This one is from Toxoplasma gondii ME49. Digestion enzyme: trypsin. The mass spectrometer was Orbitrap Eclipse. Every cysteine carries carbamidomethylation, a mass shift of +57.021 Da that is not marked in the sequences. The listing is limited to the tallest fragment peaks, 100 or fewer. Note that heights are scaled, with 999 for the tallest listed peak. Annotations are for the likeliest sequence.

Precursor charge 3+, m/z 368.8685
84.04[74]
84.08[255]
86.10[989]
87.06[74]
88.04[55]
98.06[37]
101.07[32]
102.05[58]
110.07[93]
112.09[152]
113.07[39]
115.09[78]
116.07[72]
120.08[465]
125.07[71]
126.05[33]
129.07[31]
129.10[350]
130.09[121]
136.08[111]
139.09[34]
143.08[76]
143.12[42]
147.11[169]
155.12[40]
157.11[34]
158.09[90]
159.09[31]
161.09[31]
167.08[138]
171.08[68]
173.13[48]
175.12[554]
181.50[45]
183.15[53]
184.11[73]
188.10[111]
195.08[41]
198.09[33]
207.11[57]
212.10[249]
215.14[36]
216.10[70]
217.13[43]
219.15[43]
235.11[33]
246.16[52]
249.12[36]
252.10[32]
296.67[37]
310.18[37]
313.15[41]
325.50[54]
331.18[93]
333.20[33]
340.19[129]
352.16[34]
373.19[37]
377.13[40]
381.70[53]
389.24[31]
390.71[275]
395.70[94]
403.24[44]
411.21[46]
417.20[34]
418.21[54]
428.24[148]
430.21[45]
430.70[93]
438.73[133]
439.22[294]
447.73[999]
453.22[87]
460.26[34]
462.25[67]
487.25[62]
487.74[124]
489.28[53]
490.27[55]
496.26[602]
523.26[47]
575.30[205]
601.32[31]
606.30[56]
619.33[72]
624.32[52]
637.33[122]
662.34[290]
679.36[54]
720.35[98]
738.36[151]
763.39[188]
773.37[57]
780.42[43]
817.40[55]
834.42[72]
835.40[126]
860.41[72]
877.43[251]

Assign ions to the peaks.
y7++ at 447.73 | Imm-L/I at 86.10 | y8++ at 496.26 | y1 at 175.12 | Imm-F at 120.08 | y7-NH3++ at 439.22 | y5-NH3 at 662.34 | y6++ at 390.71 | y7-NH3 at 877.43 | int. PN at 212.10 | y4-NH3 at 575.30 | y6-NH3 at 763.39 | Imm-R-NH3 at 112.09 | y3-NH3 at 428.24 | y7-H2O++ at 438.73 | y5++ at 340.19 | y8-NH3++ at 487.74 | int. NT-CO at 188.10 | y8+++ at 331.18 | y1-NH3 at 158.09 | Imm-N at 87.06 | int. PN-CO at 184.11 | int. NT at 216.10 | y8-H2O++ at 487.25 | int. SF-CO at 207.11 | y5 at 679.36 | a2 at 183.15 | y6-H2O++ at 381.70 | y6 at 780.42 | int. PNT at 313.15 | y4++ at 296.67 | y1-H2O at 157.11 | int. SF at 235.11 | int. NT-H2O at 198.09

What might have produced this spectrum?
LPNTSFNRR
Conf.: almost certain, 99%